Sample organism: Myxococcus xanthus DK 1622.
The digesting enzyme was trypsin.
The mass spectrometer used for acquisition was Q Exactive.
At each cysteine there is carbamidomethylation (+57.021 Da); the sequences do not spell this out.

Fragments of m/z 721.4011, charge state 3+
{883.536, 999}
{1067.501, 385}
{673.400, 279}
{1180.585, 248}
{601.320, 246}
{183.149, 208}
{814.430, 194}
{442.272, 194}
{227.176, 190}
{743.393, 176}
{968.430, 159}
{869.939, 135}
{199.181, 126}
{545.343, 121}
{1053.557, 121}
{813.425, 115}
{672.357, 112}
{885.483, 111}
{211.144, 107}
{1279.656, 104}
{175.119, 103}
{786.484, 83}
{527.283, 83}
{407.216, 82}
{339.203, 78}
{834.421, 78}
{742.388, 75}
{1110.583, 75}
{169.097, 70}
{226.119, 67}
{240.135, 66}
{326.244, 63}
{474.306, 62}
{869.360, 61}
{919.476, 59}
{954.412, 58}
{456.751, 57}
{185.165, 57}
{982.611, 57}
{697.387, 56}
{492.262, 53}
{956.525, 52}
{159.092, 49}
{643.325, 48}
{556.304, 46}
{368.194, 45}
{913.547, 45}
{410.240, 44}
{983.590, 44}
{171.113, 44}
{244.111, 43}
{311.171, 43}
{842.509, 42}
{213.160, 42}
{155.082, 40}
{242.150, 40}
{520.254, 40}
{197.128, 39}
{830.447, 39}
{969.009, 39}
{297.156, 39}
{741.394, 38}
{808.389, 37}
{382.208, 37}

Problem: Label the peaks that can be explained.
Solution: 175.12 = y1 | 474.31 = y4 | 545.34 = y5 | 673.40 = y6 | 786.48 = y7 | 883.54 = y8 | 442.27 = y8++ | 982.61 = y9 | 869.36 = b8 | 968.43 = b9 | 1067.50 = b10 | 1180.59 = b11 | 1279.66 = b12 | 885.48 = b17-H2O++ | 171.11 = int. AV | 183.15 = int. PI-CO | 185.17 = int. VL-CO | 197.13 = int. VP | 211.14 = int. PI | 213.16 = int. VL | 242.15 = int. IQ | 339.20 = int. PIQ | 410.24 = int. PIQA

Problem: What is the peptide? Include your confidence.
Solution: ISAETHN[+0.9840]DVVLVPIQAVTVR (high, 90%)

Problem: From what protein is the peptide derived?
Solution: Efflux transporter, RND family, MFP subunit (MXAN_4175, Q1D4S3), residues 302 to 321.

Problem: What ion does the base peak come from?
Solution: That's y8 at m/z 883.536, in other words the last 8 residues (PIQAVTVR), charge 1+.